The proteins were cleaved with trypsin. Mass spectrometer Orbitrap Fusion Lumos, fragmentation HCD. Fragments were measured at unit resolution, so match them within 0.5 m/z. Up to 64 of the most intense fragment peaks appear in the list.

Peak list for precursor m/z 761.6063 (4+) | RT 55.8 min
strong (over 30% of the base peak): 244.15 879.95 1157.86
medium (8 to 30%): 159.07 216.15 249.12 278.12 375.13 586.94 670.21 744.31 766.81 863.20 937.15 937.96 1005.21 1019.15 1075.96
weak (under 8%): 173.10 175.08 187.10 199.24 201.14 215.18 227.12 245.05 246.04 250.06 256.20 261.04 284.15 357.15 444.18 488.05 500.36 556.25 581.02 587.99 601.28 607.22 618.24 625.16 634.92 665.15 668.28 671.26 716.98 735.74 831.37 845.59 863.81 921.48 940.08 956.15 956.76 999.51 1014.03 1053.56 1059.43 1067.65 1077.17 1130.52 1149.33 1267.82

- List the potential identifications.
  GWMNEIYNYDPETYHATLTHSVFVR (confident)

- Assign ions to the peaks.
  - 879.95: y15++ or b14-H2O++
- 244.15: b2
- 1075.96: y18++
- 586.94: y15+++
- 937.15: y16++
- 216.15: a2
- 375.13: b3
- 766.81: y13++
- 159.07: immonium W
- 744.31: y6
- 607.22: y5
- 357.15: b3-H2O
- 256.20: y2-H2O
- 1059.43: y9
- 1267.82: y11
- 845.59: y7
- 1130.52: y10
- 175.08: y1
- 618.24: b5

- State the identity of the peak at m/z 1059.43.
  The signal at m/z 1059.43 corresponds to y9, namely the last 9 residues (TLTHSVFVR), charge 1+.

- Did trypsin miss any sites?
  No missed cleavages.